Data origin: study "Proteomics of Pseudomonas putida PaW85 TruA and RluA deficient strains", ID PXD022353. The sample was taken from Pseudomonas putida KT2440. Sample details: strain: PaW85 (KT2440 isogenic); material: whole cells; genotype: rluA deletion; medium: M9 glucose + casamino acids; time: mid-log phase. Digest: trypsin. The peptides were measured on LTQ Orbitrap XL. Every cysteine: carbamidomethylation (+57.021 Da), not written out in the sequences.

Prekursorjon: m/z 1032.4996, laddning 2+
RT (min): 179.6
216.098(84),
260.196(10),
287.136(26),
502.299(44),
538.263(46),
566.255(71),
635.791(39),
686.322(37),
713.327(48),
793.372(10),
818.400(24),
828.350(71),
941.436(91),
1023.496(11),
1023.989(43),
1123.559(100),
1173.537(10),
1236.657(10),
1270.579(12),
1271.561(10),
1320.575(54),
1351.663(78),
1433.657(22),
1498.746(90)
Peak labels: 260.196 y2+, 502.299 y4+, 538.263 a5+, 566.255 b5+, 713.327 b6+, 818.400 y13++, 828.350 b7+, 941.436 b8+, 1023.496 prec-H2O++, 1023.989 prec-NH3++, 1123.559 y9+, 1173.537 b10-H2O+, 1236.657 y10+, 1320.575 b11+, 1351.663 y11+, 1433.657 b12+, 1498.746 y12+
Top candidate: ALEDHFDISYELENQIK [almost certain, 99%]
Calculated mass: 2062.9848 Da | Mass error: -0.1 ppm | Intensity explained: 79% | Cleavages seen: 9 of 16 | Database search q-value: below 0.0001 | Source protein: UTP--glucose-1-phosphate uridylyltransferase (galU, Q88GA4) | Measured neutral mass: 2062.985 Da | Order not fixed by the main ion series: A1-D4, S9-E11, N14-Q15, I16-K17